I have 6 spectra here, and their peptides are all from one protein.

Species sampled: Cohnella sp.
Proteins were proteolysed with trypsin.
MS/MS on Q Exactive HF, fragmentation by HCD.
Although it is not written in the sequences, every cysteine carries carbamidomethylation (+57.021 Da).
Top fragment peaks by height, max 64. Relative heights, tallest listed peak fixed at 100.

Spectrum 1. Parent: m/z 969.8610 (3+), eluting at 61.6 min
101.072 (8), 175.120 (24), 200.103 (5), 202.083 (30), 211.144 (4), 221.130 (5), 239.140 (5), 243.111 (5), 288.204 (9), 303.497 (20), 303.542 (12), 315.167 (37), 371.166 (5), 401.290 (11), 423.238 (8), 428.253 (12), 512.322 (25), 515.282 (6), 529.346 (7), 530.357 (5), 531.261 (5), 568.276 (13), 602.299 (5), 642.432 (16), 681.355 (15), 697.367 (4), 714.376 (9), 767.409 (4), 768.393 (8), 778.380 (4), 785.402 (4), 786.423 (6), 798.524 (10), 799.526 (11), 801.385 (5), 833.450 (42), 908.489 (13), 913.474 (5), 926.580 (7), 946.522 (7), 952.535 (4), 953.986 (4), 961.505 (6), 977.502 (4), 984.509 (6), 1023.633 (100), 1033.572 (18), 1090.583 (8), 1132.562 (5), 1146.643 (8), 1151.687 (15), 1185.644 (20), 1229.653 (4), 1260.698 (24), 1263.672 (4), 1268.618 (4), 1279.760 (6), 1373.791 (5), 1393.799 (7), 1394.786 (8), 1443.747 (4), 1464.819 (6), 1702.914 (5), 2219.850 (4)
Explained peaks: Q immonium at 101.07, y1 at 175.12, int QA at 200.10, b2 at 202.08, int NQ at 243.11, y2 at 288.20, b3 at 315.17, int NQQ at 371.17, y3 at 401.29, b4 at 428.25, y9^2 at 512.32, b5 at 515.28, y4 at 529.35, y5 at 642.43, b7 at 714.38, b8-H2O at 767.41, b8-NH3 at 768.39, b8 at 785.40, y7 at 798.52, b9 at 913.47, y8 at 926.58, b10 at 984.51, y9 at 1023.63, y10 at 1151.69, y11 at 1279.76, y12 at 1393.80, b14 at 1443.75, y13 at 1464.82
Peptide matches:
1. SNILSQAAQAM(ox)LAQANQQPQGVLQLLR [0.99]

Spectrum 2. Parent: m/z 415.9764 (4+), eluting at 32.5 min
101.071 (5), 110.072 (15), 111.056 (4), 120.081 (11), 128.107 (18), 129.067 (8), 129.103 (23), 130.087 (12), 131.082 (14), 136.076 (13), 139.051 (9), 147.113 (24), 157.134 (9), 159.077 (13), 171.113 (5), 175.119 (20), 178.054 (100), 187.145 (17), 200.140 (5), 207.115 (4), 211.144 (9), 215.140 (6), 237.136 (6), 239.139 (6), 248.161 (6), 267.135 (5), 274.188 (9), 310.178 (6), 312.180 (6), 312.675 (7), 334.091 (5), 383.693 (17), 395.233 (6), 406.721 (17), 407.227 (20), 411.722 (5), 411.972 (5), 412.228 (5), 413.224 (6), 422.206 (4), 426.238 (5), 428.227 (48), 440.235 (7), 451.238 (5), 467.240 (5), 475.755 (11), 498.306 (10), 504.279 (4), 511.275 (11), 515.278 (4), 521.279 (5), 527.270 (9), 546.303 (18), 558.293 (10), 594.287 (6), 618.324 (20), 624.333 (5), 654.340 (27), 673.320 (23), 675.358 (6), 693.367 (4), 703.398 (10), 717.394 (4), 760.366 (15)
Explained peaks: H immonium at 110.07, y1 at 175.12, y3^2 at 207.12, y2 at 312.18, b6^2 at 383.69, prec-NH3^4 at 411.72, prec-NH3^4 13C at 411.97, y3 at 413.22, b7^2 at 440.24, b8-NH3^2 at 467.24, b8^2 at 475.76, b9^2 at 511.28, b4 at 515.28, y4 at 527.27, b12^2 at 675.36
Peptide matches:
1. MRINHNIAALNTHR [0.99]

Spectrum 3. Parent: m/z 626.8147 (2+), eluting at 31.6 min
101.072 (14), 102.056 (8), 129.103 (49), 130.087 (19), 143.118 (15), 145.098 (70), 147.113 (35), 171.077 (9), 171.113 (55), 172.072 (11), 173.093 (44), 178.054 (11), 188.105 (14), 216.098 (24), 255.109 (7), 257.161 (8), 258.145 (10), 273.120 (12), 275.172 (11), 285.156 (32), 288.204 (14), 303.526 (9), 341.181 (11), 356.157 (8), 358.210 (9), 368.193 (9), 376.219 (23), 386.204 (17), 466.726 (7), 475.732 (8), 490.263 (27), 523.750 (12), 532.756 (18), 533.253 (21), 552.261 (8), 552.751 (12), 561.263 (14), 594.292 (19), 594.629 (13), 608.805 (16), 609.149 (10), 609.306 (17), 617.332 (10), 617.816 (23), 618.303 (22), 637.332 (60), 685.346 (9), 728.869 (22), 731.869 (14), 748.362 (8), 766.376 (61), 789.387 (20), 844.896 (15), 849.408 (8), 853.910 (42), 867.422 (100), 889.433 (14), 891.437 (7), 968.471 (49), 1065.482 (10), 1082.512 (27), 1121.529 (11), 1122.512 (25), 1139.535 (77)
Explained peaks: Q immonium at 101.07, E immonium at 102.06, y1-H2O at 129.10, y1-NH3 at 130.09, a2 at 143.12, y1 at 147.11, b2 at 171.11, int GN at 172.07, int NT-CO at 188.11, int NT at 216.10, int GNT-H2O at 255.11, a3 at 257.16, y2-NH3 at 258.15, int GNT at 273.12, y2 at 275.17, b3 at 285.16, y3-H2O at 358.21, b4-H2O at 368.19, y3 at 376.22, b4 at 386.20, y8-H2O^2 at 475.73, y4 at 490.26, y9-H2O^2 at 532.76, y9-NH3^2 at 533.25, y10-H2O^2 at 561.26, prec-NH3^2 at 618.30, y5 at 637.33, y6-H2O at 748.36, y6 at 766.38, y7-H2O at 849.41, y7 at 867.42, y8 at 968.47, y9-NH3 at 1065.48, y9 at 1082.51, y10-H2O at 1121.53, y10-NH3 at 1122.51, y10 at 1139.54
Peptide matches:
1. IGNTTEFNTQK [0.99]

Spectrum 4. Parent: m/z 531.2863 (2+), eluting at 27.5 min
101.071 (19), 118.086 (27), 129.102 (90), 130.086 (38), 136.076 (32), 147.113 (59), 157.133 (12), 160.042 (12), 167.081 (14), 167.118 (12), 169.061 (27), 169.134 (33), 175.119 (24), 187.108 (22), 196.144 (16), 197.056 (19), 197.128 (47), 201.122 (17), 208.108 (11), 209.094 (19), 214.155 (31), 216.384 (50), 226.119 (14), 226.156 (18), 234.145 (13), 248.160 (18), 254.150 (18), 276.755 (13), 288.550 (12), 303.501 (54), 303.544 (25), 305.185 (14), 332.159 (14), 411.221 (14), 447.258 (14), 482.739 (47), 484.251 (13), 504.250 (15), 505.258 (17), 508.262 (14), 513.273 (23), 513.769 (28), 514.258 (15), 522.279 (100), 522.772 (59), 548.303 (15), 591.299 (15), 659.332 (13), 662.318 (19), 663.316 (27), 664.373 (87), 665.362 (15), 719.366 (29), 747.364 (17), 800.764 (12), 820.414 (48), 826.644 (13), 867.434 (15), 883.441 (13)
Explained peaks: a1 at 101.07, y1-H2O at 129.10, y1-NH3 at 130.09, y1 at 147.11, a2 at 214.16, y2 at 234.15, y3 at 305.19, y5 at 447.26, b5 at 514.26, prec-H2O^2 at 522.28, prec-NH3^2 at 522.77, y6 at 548.30, y8 at 719.37, y9 at 820.41
Peptide matches:
1. QLTGNTAAASK [0.99]

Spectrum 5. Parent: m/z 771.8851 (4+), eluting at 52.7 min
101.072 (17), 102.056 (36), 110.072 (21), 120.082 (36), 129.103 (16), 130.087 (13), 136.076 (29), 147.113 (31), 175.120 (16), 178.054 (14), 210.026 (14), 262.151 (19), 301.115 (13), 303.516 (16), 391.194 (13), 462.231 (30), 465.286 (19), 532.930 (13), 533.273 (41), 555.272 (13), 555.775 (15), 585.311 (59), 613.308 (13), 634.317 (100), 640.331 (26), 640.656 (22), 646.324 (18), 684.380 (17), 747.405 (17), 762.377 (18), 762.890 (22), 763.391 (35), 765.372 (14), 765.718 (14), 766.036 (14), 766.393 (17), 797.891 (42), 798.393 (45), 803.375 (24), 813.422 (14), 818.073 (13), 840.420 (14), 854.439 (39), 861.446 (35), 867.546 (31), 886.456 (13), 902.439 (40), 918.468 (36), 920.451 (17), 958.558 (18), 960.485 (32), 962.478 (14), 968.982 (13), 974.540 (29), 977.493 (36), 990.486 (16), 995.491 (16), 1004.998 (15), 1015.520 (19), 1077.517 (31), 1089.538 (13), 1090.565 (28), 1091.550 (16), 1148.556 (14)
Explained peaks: Q immonium at 101.07, E immonium at 102.06, H immonium at 110.07, y1 at 175.12, y2 at 262.15, y3 at 391.19, y4 at 462.23, y5 at 533.27, y6 at 634.32, b17^3 at 646.32, y7 at 747.41, b14^2 at 797.89, b14^2 13C at 798.39, b15^2 at 854.44, y8 at 861.45, b8 at 886.46, b16^2 at 918.47, b17-NH3^2 at 960.49, b17^2 at 968.98, y9 at 990.49, b18-H2O^2 at 995.49, y10 at 1077.52, y11 at 1148.56
Peptide matches:
1. M(ox)GAVQNRLEHTINNLQTASENLTAAESR [0.99]

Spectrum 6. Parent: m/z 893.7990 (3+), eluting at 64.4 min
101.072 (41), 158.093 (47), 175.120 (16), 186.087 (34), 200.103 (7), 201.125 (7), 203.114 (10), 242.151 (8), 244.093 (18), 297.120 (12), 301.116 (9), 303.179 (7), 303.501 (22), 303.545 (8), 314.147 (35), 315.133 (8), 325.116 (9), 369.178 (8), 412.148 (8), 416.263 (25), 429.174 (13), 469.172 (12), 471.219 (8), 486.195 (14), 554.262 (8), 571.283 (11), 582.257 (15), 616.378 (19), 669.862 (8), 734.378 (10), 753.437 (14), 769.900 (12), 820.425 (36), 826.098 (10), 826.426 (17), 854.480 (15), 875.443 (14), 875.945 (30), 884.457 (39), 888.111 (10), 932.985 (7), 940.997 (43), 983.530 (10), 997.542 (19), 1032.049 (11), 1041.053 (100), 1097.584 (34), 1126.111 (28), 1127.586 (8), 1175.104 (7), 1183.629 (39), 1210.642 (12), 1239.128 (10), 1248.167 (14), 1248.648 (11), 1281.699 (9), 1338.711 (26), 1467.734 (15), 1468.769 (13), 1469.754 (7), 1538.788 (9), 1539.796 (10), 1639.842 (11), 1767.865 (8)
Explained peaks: Q immonium at 101.07, a2 at 158.09, y1 at 175.12, b2 at 186.09, int AQ at 200.10, int IS at 201.13, int IQ at 242.15, int QD at 244.09, b3-NH3 at 297.12, int QDG at 301.12, y2 at 303.18, b3 at 314.15, int AQD at 315.13, b4-NH3 at 412.15, y3 at 416.26, b4 at 429.17, b5-NH3 at 469.17, b5 at 486.20, b6-NH3 at 582.26, y5 at 616.38, y12^2 at 669.86, y13^2 at 734.38, y6 at 753.44, y14^2 at 769.90, y15^2 at 820.43, y7 at 854.48, y16-H2O^2 at 875.44, y16-NH3^2 at 875.95, y16^2 at 884.46, prec-NH3^3 at 888.11, y17^2 at 941.00, y8 at 983.53, y18^2 at 997.54, y19-H2O^2 at 1032.05, y19^2 at 1041.05, y9 at 1097.58, y21^2 at 1126.11, y22-NH3^2 at 1175.10, y22^2 at 1183.63, y10 at 1210.64, y23-NH3^2 at 1239.13, y11 at 1281.70, y12 at 1338.71, y14 at 1538.79, y14 13C at 1539.80, y15 at 1639.84
Peptide matches:
1. NAQDGISLIQTAEGALNETHSILQR [0.99]

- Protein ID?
  Flagellin (KB449_35815, A0ABT6TU15, Cohnella hashimotonis).

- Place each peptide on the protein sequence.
  MRINHNIAALNTHR (1-14), QLTGNTAAASK (15-25), NAQDGISLIQTAEGALNETHSILQR (65-89), IGNTTEFNTQK (124-134), MGAVQNRLEHTINNLQTASENLTAAESR (469-496), SNILSQAAQAMLAQANQQPQGVLQLLR (512-538).

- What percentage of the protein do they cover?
  116 of 538 residues covered (22%).